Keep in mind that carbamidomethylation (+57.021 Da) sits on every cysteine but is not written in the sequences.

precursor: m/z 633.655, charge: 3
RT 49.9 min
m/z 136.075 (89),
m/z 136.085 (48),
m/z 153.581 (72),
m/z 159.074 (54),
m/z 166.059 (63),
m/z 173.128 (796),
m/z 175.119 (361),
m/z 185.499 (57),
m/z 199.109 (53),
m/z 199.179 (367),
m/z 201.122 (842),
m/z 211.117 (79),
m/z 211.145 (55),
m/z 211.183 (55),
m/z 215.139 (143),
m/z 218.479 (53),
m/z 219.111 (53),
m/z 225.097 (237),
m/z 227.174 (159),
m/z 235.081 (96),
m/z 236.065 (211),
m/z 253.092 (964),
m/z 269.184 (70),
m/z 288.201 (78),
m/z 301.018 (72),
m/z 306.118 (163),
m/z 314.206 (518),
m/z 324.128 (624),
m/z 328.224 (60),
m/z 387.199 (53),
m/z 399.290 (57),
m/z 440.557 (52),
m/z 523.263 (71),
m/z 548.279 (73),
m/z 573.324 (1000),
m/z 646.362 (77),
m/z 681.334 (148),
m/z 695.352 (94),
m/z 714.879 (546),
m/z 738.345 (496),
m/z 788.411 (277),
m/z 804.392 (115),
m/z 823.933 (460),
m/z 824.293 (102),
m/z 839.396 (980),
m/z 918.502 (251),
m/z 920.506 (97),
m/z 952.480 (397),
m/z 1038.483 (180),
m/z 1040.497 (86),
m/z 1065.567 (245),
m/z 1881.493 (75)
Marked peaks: {"y1": 175.119, "y2": 288.201, "y8": 918.502, "y10++": 573.324, "y13++": 714.879, "y14++": 788.411, "y15++": 823.933, "b2": 253.092, "b3": 324.128, "b2-H2O": 235.081, "b3-H2O": 306.118, "b13-H2O++": 681.334, "a2": 225.097, "internal TI": 215.139, "internal AF": 219.111, "internal AFPA": 387.199}
Best hit: DHAFPADARPTTVMTIR, highly likely, 90%
Calculated monoisotopic mass: 1897.9469 Da; Matched intensity: 44%; From protein: D-alanine aminotransferase (dat, A0A0K2GIU1); Protein's organism: Nitrospira moscoviensis; Precursor neutral mass: 1897.943 Da
Further peaks fit a co-eluting peptide: TVLITGGTGSFGR/2 at m/z 633.34, with b2 201.122, b3 314.206, y5 523.263, y8 738.345, y9 839.396, y10 952.480, y11 1065.567

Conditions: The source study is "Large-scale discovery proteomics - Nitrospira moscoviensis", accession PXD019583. organism=Nitrospira moscoviensis. The sample: run type: fraction series; strain: M-1; genome: NZ_CP011801.1; material: cells; medium: NOB mineral salts medium with nitrite; setting: membrane bioreactor, steady state; extract: soluble protein fraction, high pH reversed-phase fractionated; fraction: high pH fraction 6. Digestion enzyme: trypsin. Acquisition was done on Q Exactive.